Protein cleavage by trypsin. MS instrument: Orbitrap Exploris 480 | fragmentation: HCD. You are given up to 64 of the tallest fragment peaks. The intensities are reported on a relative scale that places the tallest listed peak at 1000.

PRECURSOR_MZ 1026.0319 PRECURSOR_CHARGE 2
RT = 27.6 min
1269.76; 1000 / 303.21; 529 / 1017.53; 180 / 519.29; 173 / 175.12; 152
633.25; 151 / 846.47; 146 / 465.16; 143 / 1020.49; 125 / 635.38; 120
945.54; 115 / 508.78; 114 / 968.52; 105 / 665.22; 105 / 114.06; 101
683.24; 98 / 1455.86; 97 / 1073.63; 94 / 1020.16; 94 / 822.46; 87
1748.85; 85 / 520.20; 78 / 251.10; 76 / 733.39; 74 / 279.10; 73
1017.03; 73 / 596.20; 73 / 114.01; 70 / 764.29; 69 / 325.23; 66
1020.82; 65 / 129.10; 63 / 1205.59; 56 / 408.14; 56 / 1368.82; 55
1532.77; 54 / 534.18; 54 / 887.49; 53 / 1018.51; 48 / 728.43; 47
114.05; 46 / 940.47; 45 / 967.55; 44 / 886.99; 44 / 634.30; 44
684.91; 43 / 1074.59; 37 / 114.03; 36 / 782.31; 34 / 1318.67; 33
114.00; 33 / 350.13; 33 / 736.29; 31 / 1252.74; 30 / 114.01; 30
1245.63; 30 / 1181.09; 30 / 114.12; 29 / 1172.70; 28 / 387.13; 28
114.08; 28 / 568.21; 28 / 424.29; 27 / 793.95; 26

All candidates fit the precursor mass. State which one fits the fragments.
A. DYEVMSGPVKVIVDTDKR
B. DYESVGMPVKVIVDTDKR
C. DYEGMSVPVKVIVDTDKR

Answer: C
Matches among the b and y ions: 20 for A, 20 for B and 28 for C.

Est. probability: 0.99
Fragment matches:
y1 +R	175.12
y2 +K	303.21
y4 +TD	519.29
y6 +VD	733.39
y7 +I	846.47
y8 +V	945.54
y9 +K	1073.63
y10 +V	1172.70
y11 +P	1269.76
y11++	635.38
y12 +V	1368.82
y12++	684.91
y13 +S	1455.86
y13++	728.43
y14++ +M	793.95
y15++ +G	822.46
y16++ +E	886.99
y17++ +Y	968.52
b2 +DY	279.10
b3 +E	408.14
b4 +G	465.16
b5 +M	596.20
b6 +S	683.24
b7 +V	782.31
b11	1205.59
b12 +I	1318.67
b14 +VD	1532.77
b16 +TD	1748.85
y11-NH3	1252.74
b6-H2O	665.22
b7-H2O	764.29
a2	251.10
a5	568.21
precursor-H2O++	1017.03
precursor-NH3++	1017.53
PVK internal	325.23
YEG internal	350.13
VPVK internal	424.29
y16++ iso1	887.49